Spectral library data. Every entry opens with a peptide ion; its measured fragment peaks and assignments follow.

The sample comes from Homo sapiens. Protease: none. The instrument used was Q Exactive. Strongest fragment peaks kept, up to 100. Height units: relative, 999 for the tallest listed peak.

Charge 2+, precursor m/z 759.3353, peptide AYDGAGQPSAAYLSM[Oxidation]
120.079 35
129.102 80
136.076 181 imm. Y
149.027 26
154.050 25
166.053 552 y1
171.076 44
189.087 222 y2-CH4SO
207.113 92 a2
226.120 29 internal QP
235.074 134 y2-H2O
235.107 78 b2
238.119 51
244.093 87 internal DGA
253.085 999 y2
257.126 53 internal AGQ
261.124 30
274.092 32
277.156 25 internal YL
279.098 42 internal YD
299.061 63
301.114 28 internal DGAG
306.145 30 internal AAY
313.122 44
314.147 27 internal GAGQ
315.130 83
318.144 23
327.166 153 internal PSAA
336.119 29 internal YDG
348.157 64 y3-H2O
350.135 60 b3
362.135 29
366.169 210 y3
368.158 31
371.169 56
372.152 27
375.168 31
385.184 31
393.174 27 internal SAAY
407.157 69 b4
415.035 28
419.231 39 internal AAYL
429.172 39
432.189 24
433.172 40
435.225 33 internal AYLS
438.197 30
450.198 46 a5
460.183 32 b5-H2O
462.236 111
465.173 32
472.218 64
478.193 127 b5
482.200 27
483.185 24
490.231 228 internal PSAAY
494.060 23
500.209 50
506.264 32
511.219 25 y4-H2O
511.250 63
518.189 30
529.234 145 y4
534.232 28
535.215 55 b6
547.214 33
552.239 113
561.266 29
575.318 109
585.298 52
592.235 56
600.265 61 y5
603.315 237 internal PSAAYL
618.252 82
628.238 39
635.276 28 a7
645.259 127 b7-H2O
646.252 50 b7-NH3
658.280 25
663.277 197 b7
672.331 43
675.318 32
690.348 89
776.359 24
788.406 28
791.395 74 y8-CH4SO
829.369 24
837.382 102 y8-H2O
839.364 23
855.390 514 y8
900.379 43 b10-H2O
918.394 116 b10
971.419 68 b11-H2O
989.427 164 b11
1041.463 38
1102.541 23
1134.473 39 b12-H2O
1152.492 117 b12
1154.518 27
1328.593 41
Reliability: 99%

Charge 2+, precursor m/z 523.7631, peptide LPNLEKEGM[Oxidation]
120.078 49
123.432 31
129.102 71
131.081 55
136.076 73
149.027 34
156.066 74
159.077 45 y2-CH4SO
166.053 523 y1
166.086 30
169.053 47
181.097 64
182.081 35
183.149 42 a2
187.060 37
200.139 40
208.108 51
209.093 63
211.144 37 b2
212.102 94
215.140 45
228.135 42
235.119 55
240.135 35
258.145 32
279.138 164
280.097 94
280.168 28
299.061 40
301.060 301
325.188 41 b3
348.972 33
359.028 40
375.220 28
397.127 33
417.265 73
417.766 141
419.036 48
419.994 40
421.714 64
435.221 127 y8-CH4SO^2
436.218 41
454.230 46 internal PNLE
457.725 45
458.220 73 y8-H2O^2
458.709 75 y8-NH3^2
466.728 246
467.223 406 y8^2
468.204 61
480.211 49 y4
481.787 43
491.221 47
493.725 80
513.719 37
513.787 70
514.778 30
515.255 39 p-NH3^2
530.243 45
536.086 35
545.257 29 y5-CH4SO
565.308 44
591.354 48
599.116 83
605.109 92
609.253 105 y5
617.336 49
618.332 86
633.258 64
635.352 45
636.337 166
638.354 41
655.416 29
718.341 37
720.404 41
720.440 96
721.410 97
722.332 165 y6
748.435 128
749.429 362
756.208 29
767.398 33
772.386 40 y7-CH4SO
818.375 29 y7-H2O
820.472 34
834.504 31
836.378 313 y7
853.620 38
861.529 48
862.516 81
864.448 147 b8-NH3
867.365 35
886.445 64
888.423 132
908.484 150
933.432 62 y8
963.567 302
983.503 91
1001.504 252
1027.556 475
1045.535 999
Reliability: 99%

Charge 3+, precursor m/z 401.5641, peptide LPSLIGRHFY
120.078 927
121.084 14
123.117 67
123.658 49
129.102 253
131.071 67
132.102 123
133.086 266
136.076 614 imm. Y
140.118 52
146.060 46
147.044 48
156.078 124
157.097 123 internal PS-CO
163.840 55
166.886 58
167.082 113 internal PS-H2O
173.129 193
175.097 237
177.113 131
182.081 137 y1
183.149 139 a2
185.092 202 internal PS
195.123 92
202.108 126
211.144 145 b2
233.129 65
239.149 123
263.149 65
280.166 182 b3-H2O
293.124 67
298.176 150 b3
329.149 171 y2
331.166 252
341.181 205
371.231 80 internal SLIG
384.200 72
418.995 935
457.240 74
462.808 38
464.267 50
466.209 97 y3
466.287 84
494.627 294
494.690 86
496.770 301 y8^2
516.271 89
544.339 160
545.799 46
664.389 148
679.333 649 y5
761.440 156
792.416 999 y6
905.498 476 y7
923.607 179
926.524 228
992.534 926 y8
1089.585 346 y9
Reliability: 99%

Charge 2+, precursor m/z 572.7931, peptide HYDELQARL
120.078 140
123.512 15
129.066 15
129.102 137
136.076 197 imm. Y
138.066 28
141.103 18
155.080 19
165.055 55
166.087 21
169.097 27
173.093 26
173.128 23
176.034 18
177.102 20
182.081 132
183.149 57
186.124 26
191.083 14
201.087 20
201.124 41
203.066 15
204.085 16
207.114 15
211.143 32
212.103 40
213.087 17
217.133 43
223.943 17
226.119 26
228.111 19
231.173 17
235.118 36
237.090 17
251.105 16
253.117 20
261.129 15
264.279 18
269.114 23
269.162 48
273.134 239 a2
297.108 19
301.129 243 b2
340.197 26
350.171 32
359.242 23 y3
368.231 28
379.163 22
382.142 28
383.669 20
389.180 32
394.663 28
398.146 20 b3-H2O
401.087 24
403.118 30
410.206 19
416.156 20 b3
441.189 30
467.757 45
470.272 21 y4-NH3
472.214 14
487.295 39 y4
492.743 22
493.988 47
494.080 39
498.759 32
500.203 27
507.773 38
508.284 41
516.278 178
516.756 45
528.261 27
564.784 35
577.346 85
600.380 61 y5
648.346 36
666.327 27
673.295 44
692.375 165
712.359 47
729.426 142 y6
731.366 60
767.309 27
770.392 84
776.321 28
777.357 40
794.374 89
820.469 53
843.454 57
844.450 730 y7
868.304 30
876.430 33
894.422 60
895.413 33
934.512 147
942.406 60
1007.514 880 y8
1031.556 52
1126.586 91
1144.568 999 p
Reliability: 99%

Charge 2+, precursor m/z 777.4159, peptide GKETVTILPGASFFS
120.075 599
121.065 49
123.398 42
129.102 77
136.062 87
136.076 233
152.057 95
155.081 35 internal PG
165.055 109
173.128 30 internal TV-CO
182.081 219
186.124 68 b2
187.144 56 internal TI-CO
197.128 33 internal TI-H2O
201.123 29 internal TV
207.114 51
211.146 46 internal LP
215.139 55 internal TI
226.119 112 internal PGA
233.127 46
233.166 92
235.108 76 y2-H2O
253.118 290 y2
261.123 49
261.161 118
267.150 52
268.165 81 internal LPG
276.135 34
284.126 53
294.475 35
295.139 194
313.152 107 internal PGAS
328.225 41 internal TIL
330.170 41
369.214 66
371.170 68
381.250 48 internal ILPG
389.220 50
397.209 114
432.226 63
442.208 103
460.220 217 internal PGASF
482.295 68
484.675 59
487.282 51
493.540 55
493.627 110
504.321 76
515.281 143 b5
526.289 49
532.278 57
553.214 47
555.290 67
573.308 44
579.298 101
589.278 68
598.328 49 b6-H2O
607.283 115 internal PGASFF
616.332 112 b6
628.356 56
648.375 55
664.360 60
682.343 71
693.391 58
694.321 114 y7-H2O
711.404 219 b7-H2O
712.327 999 y7
729.417 232 b7
746.336 85
817.404 66
824.487 96 b8-H2O
825.403 288 y8
826.417 119
827.392 60
842.498 655 b8
845.410 251
904.490 174
906.482 71
958.493 80
1051.558 174
1067.611 106 b11
1136.631 213 b12-H2O
1139.572 255
1154.652 255 b12
1283.700 137 b13-H2O
1301.710 343 b13
Reliability: 99%